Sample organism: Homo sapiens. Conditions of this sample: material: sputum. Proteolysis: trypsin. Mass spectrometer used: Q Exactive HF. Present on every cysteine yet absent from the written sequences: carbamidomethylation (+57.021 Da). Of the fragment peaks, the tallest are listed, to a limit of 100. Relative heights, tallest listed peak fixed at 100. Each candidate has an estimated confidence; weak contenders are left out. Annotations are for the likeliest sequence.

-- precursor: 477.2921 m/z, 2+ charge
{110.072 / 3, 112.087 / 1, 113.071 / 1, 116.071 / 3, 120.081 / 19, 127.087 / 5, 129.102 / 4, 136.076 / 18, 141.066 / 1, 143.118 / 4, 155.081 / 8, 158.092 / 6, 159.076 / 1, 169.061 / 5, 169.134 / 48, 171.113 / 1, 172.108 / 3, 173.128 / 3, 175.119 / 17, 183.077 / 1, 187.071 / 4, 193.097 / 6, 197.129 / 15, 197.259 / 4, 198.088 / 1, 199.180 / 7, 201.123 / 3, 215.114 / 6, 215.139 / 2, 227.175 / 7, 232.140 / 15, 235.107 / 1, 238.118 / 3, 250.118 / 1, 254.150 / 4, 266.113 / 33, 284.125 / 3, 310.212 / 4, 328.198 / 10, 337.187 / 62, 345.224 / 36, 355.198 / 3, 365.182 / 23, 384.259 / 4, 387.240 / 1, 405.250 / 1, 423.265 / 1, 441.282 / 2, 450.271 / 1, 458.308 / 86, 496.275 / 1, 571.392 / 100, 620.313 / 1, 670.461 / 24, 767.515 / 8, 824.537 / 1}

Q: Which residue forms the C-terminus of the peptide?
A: Residue: arginine (R).

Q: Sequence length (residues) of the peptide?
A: A total of 9 residues.

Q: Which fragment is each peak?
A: 175.119 y1 | 232.140 y2 | 345.224 y3 | 458.308 y4 | 571.392 y5 | 670.461 y6 | 767.515 y7 | 384.259 y7++ | 824.537 y8 | 187.071 b2 | 284.125 b3 | 496.275 b5 | 158.092 y1-NH3 | 215.114 y2-NH3 | 328.198 y3-NH3 | 441.282 y4-NH3 | 169.061 b2-H2O | 266.113 b3-H2O | 365.182 b4-H2O | 159.076 a2 | 127.087 internal-GP-CO | 143.118 internal-LG-CO | 155.081 internal-GP | 169.134 internal-PV-CO | 171.113 internal-LG | 197.129 internal-PV | 199.180 internal-LI-CO | 227.175 internal-LI | 254.150 internal-GPV | 310.212 internal-PVL | 112.087 imm. R-NH3

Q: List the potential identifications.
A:
* EGPVLILGR (99%)

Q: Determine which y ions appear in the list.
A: y1, y2, y3, y4, y5, y6, y7 and y8.